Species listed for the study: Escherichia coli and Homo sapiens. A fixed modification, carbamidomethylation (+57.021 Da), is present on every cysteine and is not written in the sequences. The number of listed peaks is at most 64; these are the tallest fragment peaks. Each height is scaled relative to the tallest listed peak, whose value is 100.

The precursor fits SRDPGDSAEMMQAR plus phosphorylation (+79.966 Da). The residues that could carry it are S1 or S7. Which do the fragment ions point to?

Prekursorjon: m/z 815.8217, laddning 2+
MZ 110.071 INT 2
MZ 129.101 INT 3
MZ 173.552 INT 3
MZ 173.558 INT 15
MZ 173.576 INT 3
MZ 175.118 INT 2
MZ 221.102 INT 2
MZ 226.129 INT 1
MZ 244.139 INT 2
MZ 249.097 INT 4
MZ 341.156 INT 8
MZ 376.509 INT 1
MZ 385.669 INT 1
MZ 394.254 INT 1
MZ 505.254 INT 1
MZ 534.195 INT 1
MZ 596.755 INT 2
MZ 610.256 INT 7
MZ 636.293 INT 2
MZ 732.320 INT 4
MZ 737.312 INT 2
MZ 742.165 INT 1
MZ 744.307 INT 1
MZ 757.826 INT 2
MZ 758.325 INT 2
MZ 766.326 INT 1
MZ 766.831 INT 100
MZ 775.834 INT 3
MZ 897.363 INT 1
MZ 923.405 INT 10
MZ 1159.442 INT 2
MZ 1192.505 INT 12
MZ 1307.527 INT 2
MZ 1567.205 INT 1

The modification must be on S1, not on S7, to fit y(13)++ at 732.320, y(8)+ at 923.405 and y(11)+ at 1192.505. The modification is placed on S1, which gives S[Phospho]RDPGDSAEMMQAR.

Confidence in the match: almost certain
Fragment annotation: 175.118 -> y(1)+; 505.254 -> y(4)+; 636.293 -> y(5)+; 923.405 -> y(8)+; 1192.505 -> y(11)+; 596.755 -> y(11)++; 1307.527 -> y(12)+; 732.320 -> y(13)++; 226.129 -> b(2)-H3PO4+; 341.156 -> b(3)-H3PO4+; 610.256 -> b(6)-H3PO4+; 897.363 -> b(9)-H3PO4+; 1159.442 -> b(11)-H3PO4+; 766.831 -> prec-H3PO4++